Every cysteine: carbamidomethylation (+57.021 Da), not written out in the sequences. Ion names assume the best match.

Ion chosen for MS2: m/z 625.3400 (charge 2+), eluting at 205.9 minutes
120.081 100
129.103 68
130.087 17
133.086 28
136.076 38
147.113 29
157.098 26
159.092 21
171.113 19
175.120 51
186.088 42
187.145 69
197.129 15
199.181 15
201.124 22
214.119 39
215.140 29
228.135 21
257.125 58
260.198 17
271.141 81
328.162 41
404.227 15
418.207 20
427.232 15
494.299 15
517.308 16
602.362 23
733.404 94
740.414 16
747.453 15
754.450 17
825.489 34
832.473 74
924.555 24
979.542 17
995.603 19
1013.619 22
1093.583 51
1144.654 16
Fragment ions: y1 at 175.120 | y5 at 602.362 | y6 at 733.404 | y7 at 832.473 | y8 at 979.542 | y10 at 1093.583 | b1 at 157.098 | b2 at 214.119 | b3 at 271.141 | b4 at 418.207 | a1 at 129.103 | LS internal at 201.124 | NI internal at 228.135 | imm(F) at 120.081
Call: [Carbamyl]-LGGFVMNILSR
Posterior probability: 0.99
PTMs: carbamylation on the N-terminus
Mass error: +0.5 ppm
Matched intensity: 51%
Protein match: Symplekin (SYMPK, Q92797)
Location: 1012-1022
Neutral mass: 1248.665 Da
Order taken from the database: N7-S10

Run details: The material is from Homo sapiens. Sample details: run type: fraction series; strain: HEK293; material: cells; dose: 250 µg peptide; fraction: 03. Digestion enzyme: trypsin. Peptides were fragmented with HCD.